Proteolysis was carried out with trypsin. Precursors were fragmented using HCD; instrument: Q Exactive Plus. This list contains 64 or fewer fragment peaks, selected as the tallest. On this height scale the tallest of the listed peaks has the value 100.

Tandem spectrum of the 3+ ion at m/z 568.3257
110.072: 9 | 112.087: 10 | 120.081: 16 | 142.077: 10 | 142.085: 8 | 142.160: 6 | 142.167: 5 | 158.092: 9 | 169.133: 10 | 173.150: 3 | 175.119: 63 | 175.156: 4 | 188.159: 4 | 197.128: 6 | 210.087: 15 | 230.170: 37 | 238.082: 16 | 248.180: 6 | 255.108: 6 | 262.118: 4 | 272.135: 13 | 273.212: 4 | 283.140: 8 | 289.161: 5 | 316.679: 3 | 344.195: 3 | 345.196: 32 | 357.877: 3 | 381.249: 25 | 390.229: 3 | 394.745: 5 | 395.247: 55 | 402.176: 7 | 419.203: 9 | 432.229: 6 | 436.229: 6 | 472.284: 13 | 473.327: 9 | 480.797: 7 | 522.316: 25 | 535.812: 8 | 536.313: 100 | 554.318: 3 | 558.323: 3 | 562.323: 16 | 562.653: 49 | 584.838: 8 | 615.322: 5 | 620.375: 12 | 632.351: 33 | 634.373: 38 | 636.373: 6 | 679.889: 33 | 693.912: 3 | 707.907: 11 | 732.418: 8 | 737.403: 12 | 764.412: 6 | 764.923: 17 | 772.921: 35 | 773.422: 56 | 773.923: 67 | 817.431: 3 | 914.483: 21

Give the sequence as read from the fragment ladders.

The precursor's neutral mass is 1701.955 Da, given m/z 568.3257 and charge 3+.

y ladder as read from the C-terminus, with water plus a proton (19.018) as the base:
y1 175.119: +156.101 = R
y2 289.161: +114.042 = N
y3 436.229: +147.068 = F
y5 632.351: +196.122 = possibly P + V
y7 817.431: +185.080 = possibly A + N, or G + Q
y8 914.483: +97.052 = P
Taking the last y ion from MH+ leaves 788.48 = a stretch that the mass alone does not identify

The b series is read from the N-terminus and starts from a proton (1.007):
b1 345.196: +344.189 = D with the terminal +229.16
b2 432.229: +87.033 = S

Given the precursor mass, the b ion at 432.229 and the y ion at 914.483 break bonds that are 357.26 apart: K(+229.16)

What the steps support is [TMT6plex]-DSK[TMT6plex]P[185.080][196.122]FNR; they leave the rest open.

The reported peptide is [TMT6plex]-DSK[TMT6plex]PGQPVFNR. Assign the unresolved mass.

- GQ: calculated 185.080, observed 185.080
- PV: calculated 196.121, observed 196.122
Whole peptide: calculated 1701.957 Da, measured 1701.955.

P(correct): 99%
Assignments: y1 at 175.119, y2 at 289.161, y3 at 436.229, y5 at 632.351, y5++ at 316.679, y7 at 817.431, y8 at 914.483, y9++ at 636.373, y10++ at 679.889, b1 at 345.196, b2 at 432.229, b3++ at 395.247, b5++ at 472.284, b6++ at 536.313, b7++ at 584.838, b8++ at 634.373, b9++ at 707.907, b10++ at 764.923, y1-NH3 at 158.092, y2-NH3 at 272.135, y3-NH3 at 419.203, y5-NH3 at 615.322, p-H2O+++ at 562.323, p-NH3+++ at 562.653, internal PV-CO at 169.133, internal PV at 197.128, internal FN at 262.118, internal PGQ at 283.140, internal PVF at 344.195, R-NH3 immonium at 112.087, F immonium at 120.081, tag ion at 230.170